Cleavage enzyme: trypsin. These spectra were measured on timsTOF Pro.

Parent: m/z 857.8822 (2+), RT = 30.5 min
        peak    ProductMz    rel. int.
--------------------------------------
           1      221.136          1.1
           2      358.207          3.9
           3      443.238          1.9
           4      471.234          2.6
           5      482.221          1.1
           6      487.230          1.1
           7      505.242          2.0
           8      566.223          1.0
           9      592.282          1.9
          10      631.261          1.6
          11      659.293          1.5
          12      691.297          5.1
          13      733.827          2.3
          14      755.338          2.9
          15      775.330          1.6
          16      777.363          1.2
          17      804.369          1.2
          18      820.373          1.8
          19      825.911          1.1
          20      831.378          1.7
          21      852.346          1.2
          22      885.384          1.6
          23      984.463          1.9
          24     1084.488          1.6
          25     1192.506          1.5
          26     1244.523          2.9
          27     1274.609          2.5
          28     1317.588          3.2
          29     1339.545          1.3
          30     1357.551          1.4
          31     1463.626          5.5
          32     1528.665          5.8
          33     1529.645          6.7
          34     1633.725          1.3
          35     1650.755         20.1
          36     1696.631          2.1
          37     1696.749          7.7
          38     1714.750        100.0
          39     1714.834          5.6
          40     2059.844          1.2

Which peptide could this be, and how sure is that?
SVFHC[Carbamidomethyl]TVEYSM[Oxidation]PNK
Reliability: near certain
Also possible: nothing close

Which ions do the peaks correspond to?
y3+ at 358.207 | a4+ at 443.238 | b4+ at 471.234 | y4-H2O+ at 487.230 | y4+ at 505.242 | b5+ at 631.261 | y11-CH4SO++ at 659.293 | y11++ at 691.297 | y6+ at 755.338 | b7+ at 831.378 | y9+ at 1084.488 | b10-H2O+ at 1192.506 | y10+ at 1244.523 | y11-CH4SO+ at 1317.588 | b11-H2O+ at 1339.545 | b11+ at 1357.551 | parent+ at 1714.750

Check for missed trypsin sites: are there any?
Missed cleavages: none.

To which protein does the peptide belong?
Ig-like domain-containing protein (A0A8C2JKT4, Cyprinus carpio), residues 226 to 239; it is shared, with other genes numbering 9.

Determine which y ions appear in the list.
y3, y4, y6, y9, y10 and y11.